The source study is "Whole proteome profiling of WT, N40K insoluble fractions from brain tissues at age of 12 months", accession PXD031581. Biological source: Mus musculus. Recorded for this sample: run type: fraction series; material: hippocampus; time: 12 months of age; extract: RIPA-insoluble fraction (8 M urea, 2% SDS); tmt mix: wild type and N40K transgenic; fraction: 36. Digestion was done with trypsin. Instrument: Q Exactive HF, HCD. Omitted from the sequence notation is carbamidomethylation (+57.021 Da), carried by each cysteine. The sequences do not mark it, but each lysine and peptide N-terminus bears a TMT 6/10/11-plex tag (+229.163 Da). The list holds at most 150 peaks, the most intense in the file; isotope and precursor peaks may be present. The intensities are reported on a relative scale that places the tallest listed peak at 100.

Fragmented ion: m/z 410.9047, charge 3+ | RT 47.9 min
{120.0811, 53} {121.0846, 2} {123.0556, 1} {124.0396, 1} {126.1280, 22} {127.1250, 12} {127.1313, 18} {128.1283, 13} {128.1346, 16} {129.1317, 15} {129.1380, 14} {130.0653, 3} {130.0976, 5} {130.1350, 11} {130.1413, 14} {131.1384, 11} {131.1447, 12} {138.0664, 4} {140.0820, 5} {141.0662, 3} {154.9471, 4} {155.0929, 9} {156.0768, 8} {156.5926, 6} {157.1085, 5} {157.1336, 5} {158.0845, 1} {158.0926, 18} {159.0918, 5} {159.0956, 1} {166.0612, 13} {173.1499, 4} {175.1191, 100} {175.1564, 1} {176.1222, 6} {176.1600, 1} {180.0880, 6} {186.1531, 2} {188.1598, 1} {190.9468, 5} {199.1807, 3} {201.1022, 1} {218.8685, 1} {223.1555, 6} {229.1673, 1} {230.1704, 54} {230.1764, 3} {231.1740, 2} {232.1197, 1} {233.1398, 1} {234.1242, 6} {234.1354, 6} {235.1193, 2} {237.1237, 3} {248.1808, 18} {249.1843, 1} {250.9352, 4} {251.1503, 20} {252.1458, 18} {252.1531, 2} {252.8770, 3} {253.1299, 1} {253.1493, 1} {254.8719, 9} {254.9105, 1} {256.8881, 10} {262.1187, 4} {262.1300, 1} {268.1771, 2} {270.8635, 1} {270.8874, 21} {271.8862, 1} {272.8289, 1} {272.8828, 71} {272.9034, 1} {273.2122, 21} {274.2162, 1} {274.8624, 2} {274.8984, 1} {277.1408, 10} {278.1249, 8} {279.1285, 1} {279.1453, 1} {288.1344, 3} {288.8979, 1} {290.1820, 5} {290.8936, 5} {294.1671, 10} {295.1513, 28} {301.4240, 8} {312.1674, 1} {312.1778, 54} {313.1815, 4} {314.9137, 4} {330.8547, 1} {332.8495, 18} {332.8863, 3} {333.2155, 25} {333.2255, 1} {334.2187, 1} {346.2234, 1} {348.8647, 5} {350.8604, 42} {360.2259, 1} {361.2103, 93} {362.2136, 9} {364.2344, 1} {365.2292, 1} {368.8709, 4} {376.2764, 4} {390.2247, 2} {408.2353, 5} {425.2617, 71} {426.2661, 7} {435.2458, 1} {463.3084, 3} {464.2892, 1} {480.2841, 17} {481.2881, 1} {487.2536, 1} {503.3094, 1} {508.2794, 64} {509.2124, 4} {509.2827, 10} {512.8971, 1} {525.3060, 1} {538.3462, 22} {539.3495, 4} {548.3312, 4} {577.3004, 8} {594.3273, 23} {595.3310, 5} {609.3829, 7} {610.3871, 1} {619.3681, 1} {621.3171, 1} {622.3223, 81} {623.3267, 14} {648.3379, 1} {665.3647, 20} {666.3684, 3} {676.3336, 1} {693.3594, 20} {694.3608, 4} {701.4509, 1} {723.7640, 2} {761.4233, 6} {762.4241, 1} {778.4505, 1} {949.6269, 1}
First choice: MFNALIHR (secure, 99%)
Monoisotopic mass: 1229.6906 Da; Intensity explained: 69%; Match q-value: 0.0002; Measured neutral mass: 1229.692 Da
Assigned peaks:
mz,ion
175.1191,y1
361.2103,b1
622.3223,b3
425.2617,y3
508.2794,b2
312.1778,y2
230.1704,intact tag
120.0811,Imm-F
295.1513,y2-17
333.2155,a1
594.3273,a3
126.1280,reporter ion
538.3462,y4
665.3647,a4
251.1503,int(IH)
693.3594,b4
127.1313,reporter ion
158.0926,y1-17
480.2841,a2
128.1346,reporter ion
129.1317,reporter ion
623.3267,b3 iso1
130.1413,reporter ion
129.1380,reporter ion
128.1283,reporter ion
127.1250,reporter ion
131.1447,reporter ion
130.1350,reporter ion
131.1384,reporter ion
509.2827,b2 iso1
294.1671,y2-18
362.2136,b1 iso1
609.3829,y5
426.2661,y3 iso1
234.1242,int(FN-28)
223.1555,int(IH-28)
176.1222,y1 iso1
156.5926,y2^2+
157.1085,y1-18
408.2353,y3-17
595.3310,a3 iso1
313.1815,y2 iso1
694.3608,b4 iso1
539.3495,y4 iso1
262.1187,int(FN)
666.3684,a4 iso1
252.1531,int(IH) iso1
121.0846,Imm-F iso1
231.1740,intact tag iso1
364.2344,int(LIH)
481.2881,a2 iso1
610.3871,y5 iso1
676.3336,b4-17
334.2187,a1 iso1
159.0956,y1-17 iso1